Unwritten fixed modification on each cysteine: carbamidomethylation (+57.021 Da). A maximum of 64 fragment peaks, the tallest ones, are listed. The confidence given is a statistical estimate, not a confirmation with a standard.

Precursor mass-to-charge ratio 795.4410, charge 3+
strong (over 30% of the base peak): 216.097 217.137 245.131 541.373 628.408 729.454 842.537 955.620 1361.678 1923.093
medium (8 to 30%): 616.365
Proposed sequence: NTEEIKGLVGCDLLTISPALLK (60%); something else (40%)
Neutral mass: 2383.301 Da
Peaks accounted for:
842.537 y8
628.408 y6
216.097 b2
541.373 y5
955.620 y9

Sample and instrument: This one is from Caenorhabditis elegans. Sample conditions: material: whole animals, neuronal proteins labelled by TurboID; genotype: pan-neuronal pkc-1(A160E) gain of function; pan-neuronal TurboID; time: young adult; extract: streptavidin-enriched proteins, total peptides. Protein cleavage by trypsin. Peptides were fragmented with HCD and the spectra were recorded on Q Exactive HF.